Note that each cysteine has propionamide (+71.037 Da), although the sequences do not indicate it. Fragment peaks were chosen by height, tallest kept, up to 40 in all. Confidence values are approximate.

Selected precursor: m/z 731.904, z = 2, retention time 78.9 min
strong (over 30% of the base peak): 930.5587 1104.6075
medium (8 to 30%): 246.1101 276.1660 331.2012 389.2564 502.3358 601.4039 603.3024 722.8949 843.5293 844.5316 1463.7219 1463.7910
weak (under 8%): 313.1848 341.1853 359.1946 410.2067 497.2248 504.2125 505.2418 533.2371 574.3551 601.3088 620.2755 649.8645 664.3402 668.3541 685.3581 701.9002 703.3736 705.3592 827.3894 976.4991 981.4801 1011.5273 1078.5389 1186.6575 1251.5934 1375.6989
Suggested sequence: TGSLCSLEVLITR, 99%
Elemental formula: C62H111N17O21S | Monoisotopic mass: 1461.7861 Da | Protein match: Trafficking protein particle complex subunit 10 (TRAPPC10, P48553) | Taxon: Homo sapiens | Neutral mass: 1461.793 Da | Residues the ladder does not order: T1-S3, L7-E8, T12-R13
Annotation: 1104.6075 = y9, 930.5587 = y8, 502.3358 = y4, 601.4039 = y5, 843.5293 = y7, 389.2564 = y3, 722.8949 = precursor-H2O++, 276.1660 = y2, 246.1101 = b3, 341.1853 = b4-H2O, 533.2371 = b5, 505.2418 = a5, 504.2125 = int. CSLE, 620.2755 = b6, 359.1946 = b4

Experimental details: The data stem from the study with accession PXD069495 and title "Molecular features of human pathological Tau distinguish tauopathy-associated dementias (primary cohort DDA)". The specimen is from Homo sapiens. The protein sample was treated with trypsin for digestion. MS/MS acquired on timsTOF Pro.